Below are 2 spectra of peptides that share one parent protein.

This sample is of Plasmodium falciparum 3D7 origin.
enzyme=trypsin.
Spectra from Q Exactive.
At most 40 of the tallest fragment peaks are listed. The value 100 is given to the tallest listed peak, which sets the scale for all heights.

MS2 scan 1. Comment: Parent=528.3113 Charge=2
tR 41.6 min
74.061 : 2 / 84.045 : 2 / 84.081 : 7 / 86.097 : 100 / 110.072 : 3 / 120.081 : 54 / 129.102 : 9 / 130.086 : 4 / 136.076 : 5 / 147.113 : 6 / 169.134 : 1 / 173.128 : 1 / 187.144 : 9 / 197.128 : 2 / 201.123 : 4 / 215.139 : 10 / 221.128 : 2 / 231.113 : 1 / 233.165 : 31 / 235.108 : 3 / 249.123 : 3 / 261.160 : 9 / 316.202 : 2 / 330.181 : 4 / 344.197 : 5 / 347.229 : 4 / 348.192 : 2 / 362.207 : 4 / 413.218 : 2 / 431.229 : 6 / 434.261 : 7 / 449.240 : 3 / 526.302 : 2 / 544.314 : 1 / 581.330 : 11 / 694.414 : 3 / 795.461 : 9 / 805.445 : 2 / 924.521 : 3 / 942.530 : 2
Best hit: IFTIFSISK - very strong
Interpreted peaks:
147.113,y1
347.229,y3
434.261,y4
581.330,y5
694.414,y6
795.461,y7
942.530,y8
261.160,b2
362.207,b3
129.102,y1-H2O
130.086,y1-NH3
924.521,y8-H2O
344.197,b3-H2O
233.165,a2
173.128,internal SI-CO
187.144,internal TI-CO
197.128,internal TI-H2O
201.123,internal SI
215.139,internal TI
221.128,internal FT-CO
231.113,internal FT-H2O
235.108,internal FS
249.123,internal FT
330.181,internal IFS-H2O
348.192,internal IFS
449.240,internal TIFS
74.061,Imm-T
84.081,Imm-K-NH3
86.097,Imm-L/I
120.081,Imm-F

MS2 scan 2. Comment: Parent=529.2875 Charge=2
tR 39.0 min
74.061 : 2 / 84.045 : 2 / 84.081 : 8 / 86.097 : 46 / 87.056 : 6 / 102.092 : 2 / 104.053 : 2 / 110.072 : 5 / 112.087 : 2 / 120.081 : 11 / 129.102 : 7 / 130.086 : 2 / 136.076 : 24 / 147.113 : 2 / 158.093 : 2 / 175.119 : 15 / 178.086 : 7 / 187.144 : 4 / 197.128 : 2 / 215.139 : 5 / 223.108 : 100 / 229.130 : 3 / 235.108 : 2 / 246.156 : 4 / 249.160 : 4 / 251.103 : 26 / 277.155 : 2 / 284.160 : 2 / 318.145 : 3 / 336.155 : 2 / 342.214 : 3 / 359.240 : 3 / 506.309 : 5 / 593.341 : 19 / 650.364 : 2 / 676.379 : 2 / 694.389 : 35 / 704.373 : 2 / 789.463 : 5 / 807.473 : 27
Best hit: SYLTSFLAR - very strong
Interpreted peaks:
175.119,y1
246.156,y2
359.240,y3
506.309,y4
593.341,y5
694.389,y6
807.473,y7
251.103,b2
158.093,y1-NH3
229.130,y2-NH3
342.214,y3-NH3
676.379,y6-H2O
789.463,y7-H2O
223.108,a2
187.144,internal LT-CO
197.128,internal LT-H2O
215.139,internal LT
235.108,internal SF
249.160,internal YL-CO
277.155,internal YL
318.145,internal TSF-H2O
336.155,internal TSF
74.061,Imm-T
86.097,Imm-L/I
112.087,Imm-R-NH3
120.081,Imm-F
136.076,Imm-Y

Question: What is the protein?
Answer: RNA methyltransferase, putative (PF3D7_1432500, Q8ILD7).

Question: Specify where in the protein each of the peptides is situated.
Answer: SYLTSFLAR (104-112), IFTIFSISK (113-121).

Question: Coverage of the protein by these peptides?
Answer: Of the 444 residues in the protein, the peptides cover 18, or 4%.